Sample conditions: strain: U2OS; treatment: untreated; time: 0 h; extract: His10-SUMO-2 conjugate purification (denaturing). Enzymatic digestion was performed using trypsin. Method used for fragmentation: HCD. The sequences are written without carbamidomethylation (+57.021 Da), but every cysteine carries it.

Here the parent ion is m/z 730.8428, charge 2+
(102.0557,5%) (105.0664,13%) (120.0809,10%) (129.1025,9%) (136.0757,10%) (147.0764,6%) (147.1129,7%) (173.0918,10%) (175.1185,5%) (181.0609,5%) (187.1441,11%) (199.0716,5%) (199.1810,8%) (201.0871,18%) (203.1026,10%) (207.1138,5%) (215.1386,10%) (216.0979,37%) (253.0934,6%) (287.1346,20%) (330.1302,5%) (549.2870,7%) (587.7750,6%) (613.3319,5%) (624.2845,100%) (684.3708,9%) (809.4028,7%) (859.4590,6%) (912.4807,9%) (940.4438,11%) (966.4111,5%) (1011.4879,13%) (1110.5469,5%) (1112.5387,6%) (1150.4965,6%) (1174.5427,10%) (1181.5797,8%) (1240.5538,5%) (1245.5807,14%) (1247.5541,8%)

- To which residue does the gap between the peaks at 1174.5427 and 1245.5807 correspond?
  The step is 71.0380; alanine (A) has residue mass 71.0371 and matches it.

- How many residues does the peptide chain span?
  Number of residues: 13.

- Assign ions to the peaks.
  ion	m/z
y1-H2O	129.1025
Imm-Y	136.0757
y1	147.1129
b2-NH3	199.0716
b2	216.0979
b3	287.1346
y5	549.2870
y10^2	587.7750
y7	809.4028
y8	940.4438
y9	1011.4879
y10-CH4SO	1110.5469
y10	1174.5427
y11-CH4SO	1181.5797
y11	1245.5807

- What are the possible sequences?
  SQAYAMM[+15.9949]LSLSDK (confidence 0.95)

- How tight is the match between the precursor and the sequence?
  The calculated m/z equals 730.8416; accordingly, the error equals +1.6 ppm.

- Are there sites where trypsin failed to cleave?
  None present.